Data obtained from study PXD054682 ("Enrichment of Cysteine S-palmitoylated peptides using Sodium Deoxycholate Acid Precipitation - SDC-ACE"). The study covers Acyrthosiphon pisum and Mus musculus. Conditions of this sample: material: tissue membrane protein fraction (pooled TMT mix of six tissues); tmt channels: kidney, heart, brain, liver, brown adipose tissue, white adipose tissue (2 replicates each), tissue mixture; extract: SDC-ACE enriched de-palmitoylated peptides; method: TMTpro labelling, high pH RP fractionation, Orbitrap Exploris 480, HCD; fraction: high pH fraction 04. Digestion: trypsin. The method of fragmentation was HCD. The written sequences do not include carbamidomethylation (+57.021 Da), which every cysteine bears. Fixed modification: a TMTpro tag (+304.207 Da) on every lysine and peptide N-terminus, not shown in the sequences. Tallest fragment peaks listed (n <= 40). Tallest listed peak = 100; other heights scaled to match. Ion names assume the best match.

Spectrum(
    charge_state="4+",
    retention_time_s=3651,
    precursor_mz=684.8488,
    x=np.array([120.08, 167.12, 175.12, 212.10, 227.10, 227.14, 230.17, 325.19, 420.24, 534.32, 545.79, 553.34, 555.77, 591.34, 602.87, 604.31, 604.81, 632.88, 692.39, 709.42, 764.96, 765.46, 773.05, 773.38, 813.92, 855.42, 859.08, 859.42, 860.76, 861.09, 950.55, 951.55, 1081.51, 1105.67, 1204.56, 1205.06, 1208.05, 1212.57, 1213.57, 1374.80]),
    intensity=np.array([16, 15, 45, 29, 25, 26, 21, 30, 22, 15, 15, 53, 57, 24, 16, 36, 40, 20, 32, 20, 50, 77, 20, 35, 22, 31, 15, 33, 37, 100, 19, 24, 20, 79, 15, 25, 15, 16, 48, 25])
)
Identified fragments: 175.12 y1 +R; 555.77 y8++; 773.05 y17+++; 420.24 b1 +D; 632.88 b7++; 813.92 b10++ +CSD; 120.08 imm(F); 773.38 y17+++ 13C
Peptide call: DLGGNAKCSDFTEEICRR
Posterior probability: 60%